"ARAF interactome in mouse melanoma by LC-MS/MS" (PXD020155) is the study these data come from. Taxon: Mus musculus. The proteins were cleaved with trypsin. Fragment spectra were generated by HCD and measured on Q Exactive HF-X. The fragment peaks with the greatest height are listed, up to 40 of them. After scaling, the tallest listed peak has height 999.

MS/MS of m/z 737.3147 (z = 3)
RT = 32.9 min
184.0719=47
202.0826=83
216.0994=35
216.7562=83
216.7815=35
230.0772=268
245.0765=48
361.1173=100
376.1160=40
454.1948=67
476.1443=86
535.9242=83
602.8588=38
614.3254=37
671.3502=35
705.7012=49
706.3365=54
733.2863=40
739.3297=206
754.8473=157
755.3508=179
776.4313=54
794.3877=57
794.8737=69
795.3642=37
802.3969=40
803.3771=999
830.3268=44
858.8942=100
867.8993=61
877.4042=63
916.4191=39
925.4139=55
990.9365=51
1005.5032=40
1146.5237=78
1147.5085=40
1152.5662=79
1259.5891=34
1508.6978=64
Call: NDMDEPPSGDFGGDEEKSRK - very likely
Formula: C89H136N26O38S; Calculated monoisotopic mass: 2208.9230 Da; Error: -0.3 ppm; Bonds covered: 8 of 19; Protein: Chromodomain-helicase-DNA-binding protein 4 (Chd4, Q6PDQ2); Observed mass: 2208.922 Da; Order taken from the database: N1-D2, P7-D10, G12-D14, E15-K20
Peak assignments: a2 at 202.08, b2 at 230.08, internal DE at 245.08, b3 at 361.12, internal MDE at 376.12, internal PPSGD at 454.19, b4 at 476.14, y14(2+) at 754.85, y14(2+)+i at 755.35, y6 at 776.43, y15(2+) at 803.38, y16-18(2+) at 858.89, y16(2+) at 867.90, y17(2+) at 925.41, y18(2+) at 990.94, y9 at 1005.50, y10 at 1152.57, y14 at 1508.70